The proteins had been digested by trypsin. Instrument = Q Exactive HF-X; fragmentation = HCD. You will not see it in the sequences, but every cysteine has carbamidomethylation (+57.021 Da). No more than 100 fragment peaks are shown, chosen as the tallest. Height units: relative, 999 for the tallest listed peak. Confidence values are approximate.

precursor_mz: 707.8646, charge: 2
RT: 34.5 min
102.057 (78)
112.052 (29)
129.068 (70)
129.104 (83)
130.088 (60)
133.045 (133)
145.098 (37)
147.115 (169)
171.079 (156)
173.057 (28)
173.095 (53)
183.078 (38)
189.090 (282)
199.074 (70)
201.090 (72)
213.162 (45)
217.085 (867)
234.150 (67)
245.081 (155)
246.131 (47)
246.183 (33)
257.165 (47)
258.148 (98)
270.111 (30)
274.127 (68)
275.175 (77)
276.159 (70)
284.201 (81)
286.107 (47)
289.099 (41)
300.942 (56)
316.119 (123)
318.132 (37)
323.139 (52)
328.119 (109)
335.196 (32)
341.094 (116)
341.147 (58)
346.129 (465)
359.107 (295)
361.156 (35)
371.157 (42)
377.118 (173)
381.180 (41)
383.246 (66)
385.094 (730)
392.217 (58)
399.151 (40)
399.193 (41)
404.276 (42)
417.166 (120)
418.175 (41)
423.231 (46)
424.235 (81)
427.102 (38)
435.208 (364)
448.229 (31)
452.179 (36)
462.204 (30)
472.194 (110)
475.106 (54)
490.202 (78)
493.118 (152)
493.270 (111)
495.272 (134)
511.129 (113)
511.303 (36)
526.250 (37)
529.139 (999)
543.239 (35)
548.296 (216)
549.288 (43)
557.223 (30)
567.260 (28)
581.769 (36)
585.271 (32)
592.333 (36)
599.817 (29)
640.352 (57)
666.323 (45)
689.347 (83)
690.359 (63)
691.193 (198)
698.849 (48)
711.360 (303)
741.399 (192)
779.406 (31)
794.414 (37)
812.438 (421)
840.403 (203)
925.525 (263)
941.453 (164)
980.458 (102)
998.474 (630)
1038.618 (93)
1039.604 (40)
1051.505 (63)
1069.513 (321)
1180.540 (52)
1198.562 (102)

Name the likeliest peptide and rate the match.
ESCLLATEQHVK
Chance of being right: 0.99
Runners-up: none

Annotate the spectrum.
  217.09 b2
  812.44 y7
  359.11 b3-18
  189.09 a2
  925.53 y8
  741.40 y6
  377.12 b3
  147.12 y1
  133.05 C(cam) immonium
  472.19 b4-18
  1038.62 y9
  129.10 y1-18
  490.20 b4
  102.06 a1
  199.07 b2-18
  383.25 y3
  130.09 y1-17
  640.35 y5
  698.85 precursor-18(2+)
  511.30 y4
  361.16 int. SCL
  246.18 y2
  585.27 b10(2+)
  599.82 y10(2+)
Likely also present: TDEAGTEYLCQK, 2+, precursor 707.82. Ions: y2 275.18, b3 346.13, b4 417.17, y3 435.21, y4 548.30, y5 711.36, y6 840.40, y7 941.45, y8 998.47, y9 1069.51, y10 1198.56